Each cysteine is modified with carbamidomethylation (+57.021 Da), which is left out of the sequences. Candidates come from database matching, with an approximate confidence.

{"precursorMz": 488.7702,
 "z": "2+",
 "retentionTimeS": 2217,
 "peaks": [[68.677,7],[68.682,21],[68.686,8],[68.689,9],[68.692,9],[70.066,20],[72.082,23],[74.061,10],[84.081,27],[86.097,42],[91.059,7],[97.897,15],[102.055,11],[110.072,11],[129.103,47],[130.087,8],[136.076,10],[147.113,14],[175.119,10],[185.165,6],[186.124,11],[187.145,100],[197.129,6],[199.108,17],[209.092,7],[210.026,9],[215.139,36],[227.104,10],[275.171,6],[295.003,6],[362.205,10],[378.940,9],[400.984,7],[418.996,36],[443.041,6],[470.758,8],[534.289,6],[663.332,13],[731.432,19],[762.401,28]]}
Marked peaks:
147.113 y1 +K
275.171 y3 +GA
362.205 y4 +S
534.289 y6 +TA
663.332 y7 +E
762.401 y8 +V
215.139 b2 +TI
129.103 y1-H2O
130.087 y1-NH3
197.129 b2-H2O
74.061 a1
187.145 a2
72.082 immonium V
84.081 immonium K-NH3
86.097 immonium L/I
102.055 immonium E
Sequence: TIVETASGAK
Confidence: 99%
Alternatives: none
Modifications: none
Theoretical neutral mass: 975.5237 Da
Intensity explained: 58%
Order not fixed by the main ion series: T1-I2, T5-A6, G8-A9

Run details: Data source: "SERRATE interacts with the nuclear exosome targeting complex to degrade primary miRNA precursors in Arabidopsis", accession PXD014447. The origin of the sample is Arabidopsis thaliana. Proteins were proteolysed with trypsin. The peptides were measured on Q Exactive.